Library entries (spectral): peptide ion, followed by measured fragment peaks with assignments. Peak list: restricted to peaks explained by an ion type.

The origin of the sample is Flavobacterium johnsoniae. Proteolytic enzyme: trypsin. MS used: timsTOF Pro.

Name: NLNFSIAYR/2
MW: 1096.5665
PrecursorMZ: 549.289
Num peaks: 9
228.131 4 b2
342.178 6 b3
409.220 6 y3
522.305 23 y4
540.779 10 p-NH3²⁺
609.334 55 y5
756.401 45 y6
853.421 18 y7-NH3
870.444 100 y7
Conf.: 99%

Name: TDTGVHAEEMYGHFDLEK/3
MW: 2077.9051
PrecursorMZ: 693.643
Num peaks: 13
217.083 11 b2
389.239 15 y3
617.758 8 b11²⁺
651.337 13 y5
687.974 29 p-NH3³⁺
788.392 19 y6
940.400 9 b9
1008.468 9 y8
1605.702 30 y13
1690.677 14 b15
1862.853 100 y16
1932.802 20 b17
1977.879 21 y17
Conf.: 99%